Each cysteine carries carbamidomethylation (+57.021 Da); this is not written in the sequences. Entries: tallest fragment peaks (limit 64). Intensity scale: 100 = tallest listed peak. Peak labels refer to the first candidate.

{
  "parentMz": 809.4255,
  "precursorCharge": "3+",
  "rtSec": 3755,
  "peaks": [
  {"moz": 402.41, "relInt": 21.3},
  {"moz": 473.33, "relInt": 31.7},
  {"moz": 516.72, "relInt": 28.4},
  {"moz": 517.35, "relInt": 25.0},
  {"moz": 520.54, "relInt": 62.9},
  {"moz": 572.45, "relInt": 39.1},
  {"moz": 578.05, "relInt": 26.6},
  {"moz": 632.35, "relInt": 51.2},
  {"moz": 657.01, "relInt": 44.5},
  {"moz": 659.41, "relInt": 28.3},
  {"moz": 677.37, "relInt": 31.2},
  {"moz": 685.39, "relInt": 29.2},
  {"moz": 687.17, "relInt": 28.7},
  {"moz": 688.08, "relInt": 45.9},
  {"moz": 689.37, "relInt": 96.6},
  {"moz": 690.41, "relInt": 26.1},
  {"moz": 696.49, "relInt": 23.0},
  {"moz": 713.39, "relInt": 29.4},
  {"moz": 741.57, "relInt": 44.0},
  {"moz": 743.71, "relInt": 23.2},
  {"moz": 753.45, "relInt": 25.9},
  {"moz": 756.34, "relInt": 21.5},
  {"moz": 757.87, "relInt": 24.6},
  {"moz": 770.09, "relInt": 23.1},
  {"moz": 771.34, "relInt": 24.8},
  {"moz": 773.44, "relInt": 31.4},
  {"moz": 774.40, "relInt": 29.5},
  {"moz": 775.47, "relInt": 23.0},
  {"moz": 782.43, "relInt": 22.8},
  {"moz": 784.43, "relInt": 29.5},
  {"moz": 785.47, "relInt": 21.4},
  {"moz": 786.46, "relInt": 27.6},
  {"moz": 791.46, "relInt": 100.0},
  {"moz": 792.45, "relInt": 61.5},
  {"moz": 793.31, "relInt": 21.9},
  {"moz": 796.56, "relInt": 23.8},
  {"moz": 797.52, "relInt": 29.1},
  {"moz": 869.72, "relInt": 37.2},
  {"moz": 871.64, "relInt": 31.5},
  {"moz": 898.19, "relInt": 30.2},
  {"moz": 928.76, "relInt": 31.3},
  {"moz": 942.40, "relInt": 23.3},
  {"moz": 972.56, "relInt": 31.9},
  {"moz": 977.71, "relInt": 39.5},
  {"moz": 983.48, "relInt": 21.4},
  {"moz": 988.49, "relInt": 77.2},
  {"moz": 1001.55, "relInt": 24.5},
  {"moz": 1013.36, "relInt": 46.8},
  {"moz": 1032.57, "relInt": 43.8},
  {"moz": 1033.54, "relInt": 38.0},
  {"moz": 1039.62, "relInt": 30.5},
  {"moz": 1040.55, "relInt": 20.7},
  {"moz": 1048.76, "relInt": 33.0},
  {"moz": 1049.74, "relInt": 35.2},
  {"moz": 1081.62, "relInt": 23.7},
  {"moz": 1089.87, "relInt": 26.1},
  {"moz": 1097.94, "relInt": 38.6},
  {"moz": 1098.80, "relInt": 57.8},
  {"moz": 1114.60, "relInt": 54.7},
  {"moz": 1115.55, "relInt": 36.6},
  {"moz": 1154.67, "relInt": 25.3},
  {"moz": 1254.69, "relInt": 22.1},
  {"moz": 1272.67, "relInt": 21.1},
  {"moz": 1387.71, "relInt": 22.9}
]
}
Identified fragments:
- 402.41: y_4
- 473.33: y_5
- 520.54: y_10(2+)
- 572.45: y_6
- 578.05: y_11(2+)
- 657.01: y_13(2+)
- 685.39: y_7
- 713.39: y_14(2+)
- 770.09: y_15(2+)
- 773.44: b_8
- 796.56: y_8-18
- 797.52: y_8-17
- 871.64: b_17(2+)
- 942.40: y_9
- 977.71: b_19(2+)
- 983.48: b_10-18
- 1001.55: b_10
- 1013.36: b_20(2+)
- 1039.62: y_10
- 1040.55: y_10 iso1
- 1048.76: b_21(2+)
- 1097.94: b_22(2+)
- 1114.60: b_11
- 1115.55: b_11 iso1
- 1154.67: y_11
- 1254.69: b_13-18
- 1272.67: b_13
- 1387.71: b_14
Best match: AGVATEMLDLLSADPQEIVAAVGR, probability 90%
Modifications: none; Elemental formula: C104H176N28O36S; Precursor mass error: +1.0 ppm; Matched intensity: 40%; Protein match: Flavodoxin-like domain-containing protein (CHLRE_16g691800v5, A0A2K3CSH6); Taxon: Chlamydomonas reinhardtii; Measured neutral mass: 2425.255 Da; Stretches of unproven order: A1-L8, S12-A13, Q16-E17, G23-R24

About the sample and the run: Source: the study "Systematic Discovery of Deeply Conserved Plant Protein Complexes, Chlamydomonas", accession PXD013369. This sample is of Chlamydomonas reinhardtii origin. Experimental condition: run type: fraction series; material: whole cells; fraction: 50. Cleaved with trypsin. Ion dissociation was performed by CID. The fragment scans are low resolution (about ±0.5 m/z).